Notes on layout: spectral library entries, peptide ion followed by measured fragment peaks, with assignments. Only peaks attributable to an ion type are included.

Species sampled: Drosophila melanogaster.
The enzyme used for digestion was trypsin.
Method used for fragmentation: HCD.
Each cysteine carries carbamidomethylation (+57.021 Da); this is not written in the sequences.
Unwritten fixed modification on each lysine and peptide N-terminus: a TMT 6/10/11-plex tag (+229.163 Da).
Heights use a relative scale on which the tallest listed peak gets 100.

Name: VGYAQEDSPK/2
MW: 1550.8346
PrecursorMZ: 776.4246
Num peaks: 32
136.076 5 imm(Y)
185.093 3 int(SP)
200.104 3 int(AQ)
230.171 100 tag ion
301.244 25 a1
329.240 22 b1
376.277 25 y1
386.261 21 b2
473.330 46 y2
521.330 16 a3
542.351 3 y3-H2O
549.325 23 b3
560.362 44 y3
592.368 5 a4
620.362 17 b4
675.389 10 y4
720.426 5 a5
748.421 15 b5
767.422 4 p-H2O++
767.911 3 p-NH3++
804.432 9 y5
849.467 5 a6
877.464 11 b6
915.465 4 y6-NH3
932.492 7 y6
975.461 2 b7-NH3
992.492 46 b7
1003.527 9 y7
1051.530 7 a8
1079.523 14 b8
1166.584 2 y8
1223.613 15 y9
Confidence: 99%